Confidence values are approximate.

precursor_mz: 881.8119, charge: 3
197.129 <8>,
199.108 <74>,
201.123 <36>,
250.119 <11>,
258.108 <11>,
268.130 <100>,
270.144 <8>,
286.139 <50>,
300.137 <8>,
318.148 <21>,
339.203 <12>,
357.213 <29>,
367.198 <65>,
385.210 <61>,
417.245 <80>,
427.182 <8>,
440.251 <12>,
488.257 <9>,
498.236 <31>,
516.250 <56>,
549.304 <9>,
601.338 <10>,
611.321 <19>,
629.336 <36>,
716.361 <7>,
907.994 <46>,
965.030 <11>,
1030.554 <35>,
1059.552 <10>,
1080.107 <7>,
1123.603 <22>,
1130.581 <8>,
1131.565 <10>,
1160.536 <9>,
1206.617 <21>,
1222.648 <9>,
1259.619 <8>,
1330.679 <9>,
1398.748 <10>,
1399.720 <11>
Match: TVPTSVMLPASVLAGFTVRPSDLER (0.60)
Peak labels: {"y3 +LER": 417.25, "y17²⁺": 907.99, "b2 +TV": 201.12, "b7": 716.36, "y11-NH3": 1259.62, "y12-NH3": 1330.68}

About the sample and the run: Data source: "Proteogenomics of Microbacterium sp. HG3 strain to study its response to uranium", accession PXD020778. Origin (species): Microbacterium sp. Sample conditions: strain: HG3. Proteins were subjected to digestion with trypsin. Data acquired on Q Exactive HF.